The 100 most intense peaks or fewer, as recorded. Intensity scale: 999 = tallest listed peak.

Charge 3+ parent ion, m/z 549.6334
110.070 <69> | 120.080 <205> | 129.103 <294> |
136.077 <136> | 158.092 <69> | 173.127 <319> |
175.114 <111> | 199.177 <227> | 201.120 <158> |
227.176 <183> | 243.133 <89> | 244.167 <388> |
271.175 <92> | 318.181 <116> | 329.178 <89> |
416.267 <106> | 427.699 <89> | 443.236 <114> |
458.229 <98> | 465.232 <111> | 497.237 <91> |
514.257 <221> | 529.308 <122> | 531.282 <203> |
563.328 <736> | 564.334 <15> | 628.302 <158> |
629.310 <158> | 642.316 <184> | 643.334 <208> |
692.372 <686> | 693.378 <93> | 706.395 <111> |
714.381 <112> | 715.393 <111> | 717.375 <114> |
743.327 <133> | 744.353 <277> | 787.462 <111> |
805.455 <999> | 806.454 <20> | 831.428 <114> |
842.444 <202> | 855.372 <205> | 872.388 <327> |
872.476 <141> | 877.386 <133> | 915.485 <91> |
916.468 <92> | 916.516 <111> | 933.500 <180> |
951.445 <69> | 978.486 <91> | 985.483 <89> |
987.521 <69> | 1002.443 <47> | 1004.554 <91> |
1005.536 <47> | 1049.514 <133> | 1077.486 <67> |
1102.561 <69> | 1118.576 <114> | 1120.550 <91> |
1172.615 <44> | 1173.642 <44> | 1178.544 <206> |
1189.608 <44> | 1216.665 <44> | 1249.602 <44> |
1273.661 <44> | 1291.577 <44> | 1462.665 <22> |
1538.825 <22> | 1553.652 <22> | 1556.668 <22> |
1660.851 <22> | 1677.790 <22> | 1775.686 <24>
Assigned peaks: y3 (416.267); y4 (563.328); y5 (692.372); y6 (805.455); y7 (933.500); y8 (1004.554); y9 (1118.576); y10 (1189.608); b2 (201.120); b5 (529.308); b6 (643.334); b7 (714.381); b8 (842.444); y1-NH3 (158.092); y2-NH3 (271.175); y6-H2O (787.462); y7-H2O (915.485); y8-NH3 (987.521); y10-NH3 (1172.615); a2 (173.127); int. LE (243.133); immonium F (120.080); y4 M+1 (564.334); y5 M+1 (693.378); y6 M+1 (806.454)
Best match: SLEKANAQLEFQIR
Certainty: 99%
Modified residues: none
Molecular formula: C72H119N21O23
Precursor mass error: -0.2 ppm
Explained intensity: 45%
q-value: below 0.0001
Measured neutral mass: 1645.878 Da

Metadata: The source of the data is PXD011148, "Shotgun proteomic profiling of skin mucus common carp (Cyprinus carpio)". The sample was taken from Cyprinus carpio. The sample: material: skin mucus; treatment: Ichthyophthirius multifiliis exposure by cohabitation; time: 1 day post-exposure; group: exposed 1 day. The proteins had been digested by trypsin. MS instrument: TripleTOF 5600.